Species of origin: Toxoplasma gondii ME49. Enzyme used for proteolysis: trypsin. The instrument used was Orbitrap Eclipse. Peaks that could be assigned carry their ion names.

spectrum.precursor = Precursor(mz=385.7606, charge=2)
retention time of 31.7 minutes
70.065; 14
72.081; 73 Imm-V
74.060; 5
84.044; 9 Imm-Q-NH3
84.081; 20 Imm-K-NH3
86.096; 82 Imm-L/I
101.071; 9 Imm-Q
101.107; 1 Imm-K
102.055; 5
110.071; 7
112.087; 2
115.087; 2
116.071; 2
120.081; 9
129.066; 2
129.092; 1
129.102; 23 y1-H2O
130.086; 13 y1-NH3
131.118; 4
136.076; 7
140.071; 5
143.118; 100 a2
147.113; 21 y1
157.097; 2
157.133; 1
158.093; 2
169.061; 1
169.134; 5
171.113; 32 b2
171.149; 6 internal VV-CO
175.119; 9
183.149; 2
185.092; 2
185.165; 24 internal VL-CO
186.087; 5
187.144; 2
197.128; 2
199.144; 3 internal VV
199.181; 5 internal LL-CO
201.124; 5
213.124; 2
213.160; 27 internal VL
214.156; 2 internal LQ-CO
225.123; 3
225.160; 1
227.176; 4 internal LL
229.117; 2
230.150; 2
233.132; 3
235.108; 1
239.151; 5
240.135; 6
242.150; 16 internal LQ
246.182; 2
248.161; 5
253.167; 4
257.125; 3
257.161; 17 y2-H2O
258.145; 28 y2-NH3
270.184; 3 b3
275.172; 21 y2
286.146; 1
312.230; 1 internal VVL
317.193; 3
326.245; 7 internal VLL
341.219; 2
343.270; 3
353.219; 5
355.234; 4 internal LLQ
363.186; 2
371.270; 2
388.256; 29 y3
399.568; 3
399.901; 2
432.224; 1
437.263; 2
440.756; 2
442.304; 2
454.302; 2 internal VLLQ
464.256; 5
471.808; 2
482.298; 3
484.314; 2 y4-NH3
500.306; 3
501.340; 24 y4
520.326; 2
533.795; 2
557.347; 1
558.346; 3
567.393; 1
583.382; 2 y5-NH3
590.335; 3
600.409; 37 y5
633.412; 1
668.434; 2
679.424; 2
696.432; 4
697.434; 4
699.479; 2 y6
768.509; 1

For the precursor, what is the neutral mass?
That works out to 769.507 Da: (m/z − 1.00728) × 2.

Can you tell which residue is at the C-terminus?
Lysine (K).

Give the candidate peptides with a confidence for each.
AVVLLQK
Estimated confidence: 0.99